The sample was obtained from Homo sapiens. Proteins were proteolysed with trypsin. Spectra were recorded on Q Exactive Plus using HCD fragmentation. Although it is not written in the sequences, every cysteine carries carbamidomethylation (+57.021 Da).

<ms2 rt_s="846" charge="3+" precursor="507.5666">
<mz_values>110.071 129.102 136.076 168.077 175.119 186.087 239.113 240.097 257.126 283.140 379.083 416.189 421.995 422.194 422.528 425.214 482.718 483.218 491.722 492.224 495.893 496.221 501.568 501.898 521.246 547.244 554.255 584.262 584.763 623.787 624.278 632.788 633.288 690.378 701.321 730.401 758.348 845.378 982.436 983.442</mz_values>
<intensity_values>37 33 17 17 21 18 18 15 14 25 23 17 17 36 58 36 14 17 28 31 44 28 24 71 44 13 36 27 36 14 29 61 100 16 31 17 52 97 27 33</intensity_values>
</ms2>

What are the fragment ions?
y1 +R at 175.119, y3 +YS at 425.214, y4 +E at 554.255, y5 +F at 701.321, y6 +G at 758.348, y7 +S at 845.378, y8 +H at 982.436, y8 2+ at 491.722, y10 2+ +GQ at 584.262, y11 2+ +P at 632.788, y11 3+ at 422.194, b2 +QG at 186.087, b3 +A at 257.126, y8-H2O 2+ at 482.718, y9-NH3 2+ at 547.244, y11-H2O 2+ at 623.787, y11-NH3 2+ at 624.278, b2-H2O at 168.077, b3-H2O at 239.113, b3-NH3 at 240.097, b6-H2O at 521.246, p-H2O 3+ at 501.568, PGQ internal at 283.140, immonium H at 110.071, immonium Y at 136.076, y8 2+ isotope at 492.224, y10 2+ isotope at 584.763, y8 isotope at 983.442

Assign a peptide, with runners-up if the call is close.
QGAPGQHSGFEYSR, probability 99%